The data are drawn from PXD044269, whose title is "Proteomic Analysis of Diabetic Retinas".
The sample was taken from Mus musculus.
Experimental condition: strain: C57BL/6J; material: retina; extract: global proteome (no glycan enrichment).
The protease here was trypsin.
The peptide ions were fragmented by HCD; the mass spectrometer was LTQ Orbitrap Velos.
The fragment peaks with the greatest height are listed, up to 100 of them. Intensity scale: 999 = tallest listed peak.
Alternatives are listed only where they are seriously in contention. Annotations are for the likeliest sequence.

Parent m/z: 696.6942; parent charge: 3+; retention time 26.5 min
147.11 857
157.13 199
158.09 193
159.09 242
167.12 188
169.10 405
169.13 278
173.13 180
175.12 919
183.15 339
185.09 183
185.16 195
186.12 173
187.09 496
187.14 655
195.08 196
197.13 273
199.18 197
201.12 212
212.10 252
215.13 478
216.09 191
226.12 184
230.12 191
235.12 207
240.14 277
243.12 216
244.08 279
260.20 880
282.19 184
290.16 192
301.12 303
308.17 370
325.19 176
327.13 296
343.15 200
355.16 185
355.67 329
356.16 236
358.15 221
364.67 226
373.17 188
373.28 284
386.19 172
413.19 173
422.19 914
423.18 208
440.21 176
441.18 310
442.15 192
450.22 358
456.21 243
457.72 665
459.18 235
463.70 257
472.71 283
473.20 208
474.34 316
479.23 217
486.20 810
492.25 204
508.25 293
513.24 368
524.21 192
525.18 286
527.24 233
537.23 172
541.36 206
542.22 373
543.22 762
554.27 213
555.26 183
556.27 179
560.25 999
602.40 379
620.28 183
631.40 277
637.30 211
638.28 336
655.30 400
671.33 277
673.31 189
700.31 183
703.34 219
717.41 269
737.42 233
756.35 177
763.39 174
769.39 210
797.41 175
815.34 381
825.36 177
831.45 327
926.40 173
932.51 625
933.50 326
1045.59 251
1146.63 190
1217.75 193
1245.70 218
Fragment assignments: 147.11 [y1 +K], 260.20 [y2 +L], 373.28 [y3 +I], 187.14 [y3^2], 717.41 [y7], 831.45 [y8 +N], 932.51 [y9 +T], 1045.59 [y10 +I], 1146.63 [y11 +T], 1245.70 [y12 +V], 486.20 [b4], 543.22 [b5 +G], 364.67 [b7^2 +KG], 422.19 [b8^2 +D], 197.13 [b2-64], 243.12 [b2-18], 355.67 [b7-18^2], 356.16 [b7-17^2], 825.36 [b8-18], 513.24 [b10-18^2], 373.17 [internal GDVT]
Peptide candidates:
#1 M[Oxidation]IQD[Dehydrated]GKGDVTITNDGATILK (prob. 0.65)
#2 M[Oxidation]IQDGKGD[Dehydrated]VTITNDGATILK (prob. 0.05)
#3 something else (prob. 0.30)